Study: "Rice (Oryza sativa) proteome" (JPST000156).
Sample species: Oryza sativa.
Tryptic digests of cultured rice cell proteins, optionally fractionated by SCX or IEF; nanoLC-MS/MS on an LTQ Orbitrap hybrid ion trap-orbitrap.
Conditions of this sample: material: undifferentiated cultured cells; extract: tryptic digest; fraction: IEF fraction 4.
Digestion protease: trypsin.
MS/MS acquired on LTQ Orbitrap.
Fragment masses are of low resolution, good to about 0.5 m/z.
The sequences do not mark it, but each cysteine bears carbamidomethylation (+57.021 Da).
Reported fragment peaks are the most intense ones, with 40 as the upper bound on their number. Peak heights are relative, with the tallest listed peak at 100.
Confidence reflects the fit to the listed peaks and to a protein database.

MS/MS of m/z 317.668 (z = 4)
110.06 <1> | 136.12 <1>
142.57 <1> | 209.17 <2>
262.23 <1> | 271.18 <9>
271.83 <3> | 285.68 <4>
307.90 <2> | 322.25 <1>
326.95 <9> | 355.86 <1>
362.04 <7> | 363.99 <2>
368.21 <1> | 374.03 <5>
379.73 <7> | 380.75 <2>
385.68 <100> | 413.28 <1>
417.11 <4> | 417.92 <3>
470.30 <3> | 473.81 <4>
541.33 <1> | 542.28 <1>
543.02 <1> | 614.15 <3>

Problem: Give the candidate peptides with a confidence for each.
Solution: LAHLYEAGEHK
Posterior probability: 0.99
Runners-up: -

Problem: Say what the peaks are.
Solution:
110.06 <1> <?> | 136.12 <1> <?>
142.57 <1> <?> | 209.17 <2> <?>
262.23 <1> <?> | 271.18 <9> <y5 2+>
271.83 <3> <?> | 285.68 <4> <?>
307.90 <2> <?> | 322.25 <1> <?>
326.95 <9> <y6-H2O 2+> | 355.86 <1> <?>
362.04 <7> <y9 3+> | 363.99 <2> <?>
368.21 <1> <?> | 374.03 <5> <?>
379.73 <7> <?> | 380.75 <2> <?>
385.68 <100> <y10 3+> | 413.28 <1> <?>
417.11 <4> <?> | 417.92 <3> <?>
470.30 <3> <y4> | 473.81 <4> <y8 2+>
541.33 <1> <y5> | 542.28 <1> <?>
543.02 <1> <?> | 614.15 <3> <?>

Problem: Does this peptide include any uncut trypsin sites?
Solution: No site was missed.

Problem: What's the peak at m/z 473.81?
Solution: The peak at m/z 473.81 is assigned to y8 2+, which represents the last 8 residues (LYEAGEHK), charge 2+.